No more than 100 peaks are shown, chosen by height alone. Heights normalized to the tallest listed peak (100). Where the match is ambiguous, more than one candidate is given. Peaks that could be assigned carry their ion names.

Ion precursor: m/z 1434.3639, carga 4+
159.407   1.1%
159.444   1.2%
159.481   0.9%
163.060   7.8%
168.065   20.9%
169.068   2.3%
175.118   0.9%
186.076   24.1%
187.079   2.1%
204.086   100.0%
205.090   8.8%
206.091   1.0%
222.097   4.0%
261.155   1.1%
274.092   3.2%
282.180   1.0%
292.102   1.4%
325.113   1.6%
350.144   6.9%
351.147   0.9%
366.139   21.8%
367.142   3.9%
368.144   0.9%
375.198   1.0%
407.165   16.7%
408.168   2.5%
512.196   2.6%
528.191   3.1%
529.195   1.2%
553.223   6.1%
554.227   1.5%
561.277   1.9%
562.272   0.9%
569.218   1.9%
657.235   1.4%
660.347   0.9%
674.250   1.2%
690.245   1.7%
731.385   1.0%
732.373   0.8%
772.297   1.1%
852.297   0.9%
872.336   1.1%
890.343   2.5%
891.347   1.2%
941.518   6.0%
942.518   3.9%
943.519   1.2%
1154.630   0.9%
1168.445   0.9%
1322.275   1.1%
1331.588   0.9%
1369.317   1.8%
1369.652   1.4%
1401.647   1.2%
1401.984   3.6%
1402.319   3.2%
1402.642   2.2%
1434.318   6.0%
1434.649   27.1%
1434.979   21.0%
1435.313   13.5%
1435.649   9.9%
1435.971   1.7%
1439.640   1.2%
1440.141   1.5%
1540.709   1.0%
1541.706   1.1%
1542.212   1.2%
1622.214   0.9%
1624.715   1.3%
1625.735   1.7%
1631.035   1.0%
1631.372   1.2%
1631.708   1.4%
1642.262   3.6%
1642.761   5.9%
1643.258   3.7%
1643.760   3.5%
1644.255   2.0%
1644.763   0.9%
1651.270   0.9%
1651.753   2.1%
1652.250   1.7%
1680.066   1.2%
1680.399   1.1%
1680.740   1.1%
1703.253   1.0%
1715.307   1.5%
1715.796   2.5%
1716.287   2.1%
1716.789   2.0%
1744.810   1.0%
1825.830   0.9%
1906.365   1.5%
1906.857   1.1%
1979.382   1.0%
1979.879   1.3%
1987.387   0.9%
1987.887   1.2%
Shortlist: no reliable match

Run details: The proteins were cleaved with trypsin. Method used for fragmentation: HCD.